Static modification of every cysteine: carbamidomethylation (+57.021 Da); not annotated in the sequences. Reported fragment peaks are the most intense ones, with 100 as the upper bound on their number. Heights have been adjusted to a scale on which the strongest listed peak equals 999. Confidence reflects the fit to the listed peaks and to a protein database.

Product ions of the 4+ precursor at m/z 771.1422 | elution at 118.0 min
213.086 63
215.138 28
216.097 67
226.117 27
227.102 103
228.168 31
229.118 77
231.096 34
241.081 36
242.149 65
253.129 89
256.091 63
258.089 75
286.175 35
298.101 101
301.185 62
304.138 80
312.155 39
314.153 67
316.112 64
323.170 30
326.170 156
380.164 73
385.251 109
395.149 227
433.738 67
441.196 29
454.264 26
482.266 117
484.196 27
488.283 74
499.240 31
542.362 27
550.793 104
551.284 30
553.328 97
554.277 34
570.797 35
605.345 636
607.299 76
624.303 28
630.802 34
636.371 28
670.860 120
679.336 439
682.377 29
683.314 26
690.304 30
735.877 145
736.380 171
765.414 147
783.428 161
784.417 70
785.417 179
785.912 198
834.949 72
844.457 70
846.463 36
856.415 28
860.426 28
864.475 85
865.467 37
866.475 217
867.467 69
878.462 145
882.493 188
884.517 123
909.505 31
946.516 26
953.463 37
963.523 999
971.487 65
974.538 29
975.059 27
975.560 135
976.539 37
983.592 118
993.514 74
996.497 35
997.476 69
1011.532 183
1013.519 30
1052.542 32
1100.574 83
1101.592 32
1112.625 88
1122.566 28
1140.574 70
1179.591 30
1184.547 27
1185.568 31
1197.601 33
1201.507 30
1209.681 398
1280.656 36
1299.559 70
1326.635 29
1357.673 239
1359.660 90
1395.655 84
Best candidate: ETVKPVEVEEGESVVLPCHPPPSAEPLR (confidence 0.99)
Formula: C135H217N35O45S
Precursor mass error: -3.0 ppm
Bonds covered: 16 of 27
From protein: Neural cell adhesion molecule L1 (L1CAM, A0A5F8A8K1)
Residues: 277-304
Residues the ladder does not order: E1-T2, V3-E7, P21-E25, P26-R28
Interpreted peaks:
y9	963.523
y12 2+	679.336
y12	1357.673
PCH internal	395.149
y8	866.475
y14 2+ iso1	785.912
b8	882.493
b9	1011.532
y14 2+	785.417
y13 2+ iso1	736.380
b7	783.428
PVE internal	326.170
b7-H2O	765.414
y13 2+	735.877
y16 2+	878.462
y9 2+	482.266
y3	385.251
y10 2+	550.793
EP internal	227.102
EEG-H2O internal	298.101
b8-H2O	864.475
b13-H2O	1395.655
y10	1100.574
VE internal	229.118
PC internal	258.089
b9-H2O	993.514
y15 2+	834.949
b10	1140.574
y8 2+	433.738
y18 2+	971.487
EEG internal	316.112
b2-H2O	213.086
b3-H2O	312.155
b8-NH3	865.467
SVV internal	286.175
b10 2+	570.797
y11 2+	630.802
b2	231.096
PVEVE internal	554.277
b11	1197.601
VK internal	228.168
b11-H2O	1179.591
b12	1326.635
b6-H2O	636.371
b10-H2O	1122.566
KPVE internal	454.264
y9-NH3	946.516

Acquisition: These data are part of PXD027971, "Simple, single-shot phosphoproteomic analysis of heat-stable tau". Organisms in this study: Macaca mulatta and Rattus norvegicus. Sample details: material: dorsolateral prefrontal cortex; time: 25.3 years of age; age group: aged; extract: heat-stable fraction, total lysate (unenriched). The proteins had been digested by trypsin. Spectrometer: Q Exactive.